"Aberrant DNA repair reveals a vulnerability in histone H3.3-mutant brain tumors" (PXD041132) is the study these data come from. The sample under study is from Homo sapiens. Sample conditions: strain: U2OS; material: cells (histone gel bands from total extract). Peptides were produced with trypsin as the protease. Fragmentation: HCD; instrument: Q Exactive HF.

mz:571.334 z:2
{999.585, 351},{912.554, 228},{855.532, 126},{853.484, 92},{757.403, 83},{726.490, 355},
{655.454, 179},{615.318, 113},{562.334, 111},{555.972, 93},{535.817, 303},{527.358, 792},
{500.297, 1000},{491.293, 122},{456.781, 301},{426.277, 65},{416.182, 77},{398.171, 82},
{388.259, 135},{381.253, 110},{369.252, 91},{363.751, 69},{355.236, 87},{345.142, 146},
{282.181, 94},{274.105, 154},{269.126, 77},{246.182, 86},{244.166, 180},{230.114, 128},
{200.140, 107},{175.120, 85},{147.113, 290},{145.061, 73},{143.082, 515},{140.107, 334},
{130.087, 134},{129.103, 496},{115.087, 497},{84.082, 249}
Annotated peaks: 147.11 [y1], 246.18 [y2], 527.36 [y4], 655.45 [y5], 726.49 [y6], 363.75 [y6^2], 855.53 [y7], 912.55 [y8], 456.78 [y8^2], 999.59 [y9], 500.30 [y9^2], 535.82 [y10^2], 143.08 [b2], 230.11 [b3], 416.18 [b5], 615.32 [b7], 129.10 [y1-18], 130.09 [y1-17], 355.24 [y6-17^2], 491.29 [y9-18^2], 269.13 [b4-18], 398.17 [b5-18], 115.09 [a2], 562.33 [precursor-18^2], 145.06 [SG internal], 200.14 [AK internal], 274.11 [SGE internal], 282.18 [PK(prop) internal], 345.14 [ASGE internal], 381.25 [PK(prop)V internal], 84.08 [imm. K-17]
Putative IDs:
1. AASGEAKPK(prop)VK	probable
Modifications: propionylation on K9
Molecular formula: C50H88N14O16
Protein: Histone H1.2 (H1-2, P16403)
Protein positions: 111-121
Protein's organism: Homo sapiens
Neutral mass: 1140.653 Da
Residues the ladder does not order: P8-K9